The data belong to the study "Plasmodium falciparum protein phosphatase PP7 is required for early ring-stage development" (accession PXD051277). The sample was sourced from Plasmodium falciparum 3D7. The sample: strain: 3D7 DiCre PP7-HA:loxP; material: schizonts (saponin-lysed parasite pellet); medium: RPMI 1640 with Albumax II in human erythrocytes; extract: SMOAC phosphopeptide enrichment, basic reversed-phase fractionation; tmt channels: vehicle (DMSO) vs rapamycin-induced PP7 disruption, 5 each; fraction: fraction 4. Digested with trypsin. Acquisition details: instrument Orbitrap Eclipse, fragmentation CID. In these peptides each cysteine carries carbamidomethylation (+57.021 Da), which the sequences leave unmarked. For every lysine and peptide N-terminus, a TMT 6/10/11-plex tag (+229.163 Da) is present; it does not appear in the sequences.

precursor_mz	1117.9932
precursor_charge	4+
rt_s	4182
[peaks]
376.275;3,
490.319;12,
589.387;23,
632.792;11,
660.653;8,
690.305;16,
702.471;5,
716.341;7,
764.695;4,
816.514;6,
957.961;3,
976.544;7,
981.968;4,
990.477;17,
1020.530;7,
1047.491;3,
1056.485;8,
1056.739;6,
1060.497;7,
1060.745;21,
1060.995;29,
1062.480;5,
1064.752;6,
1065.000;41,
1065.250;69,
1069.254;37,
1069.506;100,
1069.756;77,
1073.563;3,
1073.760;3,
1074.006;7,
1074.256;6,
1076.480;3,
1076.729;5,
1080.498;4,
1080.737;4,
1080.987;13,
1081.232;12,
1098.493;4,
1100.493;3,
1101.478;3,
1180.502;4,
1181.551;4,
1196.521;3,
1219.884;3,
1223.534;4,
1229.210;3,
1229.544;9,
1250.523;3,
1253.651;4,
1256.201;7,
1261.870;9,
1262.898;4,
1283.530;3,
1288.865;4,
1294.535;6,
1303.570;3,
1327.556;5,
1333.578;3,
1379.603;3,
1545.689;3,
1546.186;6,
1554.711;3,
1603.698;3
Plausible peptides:
1. NENEYRNDDKQDNT[+79.9663]NS[+79.9663]FGNNNNYNCNIVNK (prob. 0.90)
Formula: C169[13C]12H279N52[15N]3O71P2S
Monoisotopic mass: 4467.9422 Da
Precursor error: +0.3 ppm
Share of listed intensity explained: 21%
Cleavages seen: 12 of 29
Protein: Uncharacterized protein (PF3D7_1435600, Q8ILA8)
Protein positions: 188-217
Observed mass: 4467.944 Da
Stretches of unproven order: N1-E4, Y5-D8, K10-D12, T14-N22, Y23-N24
Assignments: y1 (376.28), y2 (490.32), y3 (589.39), b8++ (632.79), b12+++ (660.65), b9++ (690.31), y4 (702.47), b4 (716.34), y5 (816.51), y6 (976.54), b12-NH3++ (981.97), b12++ (990.48), b13++ (1047.49), y7-NH3 (1073.56), y18-H3PO4++ (1196.52), b16-H3PO4++ (1229.54), y8 (1253.65), b9 (1379.60), y21++ (1545.69), y21++ 13C (1546.19)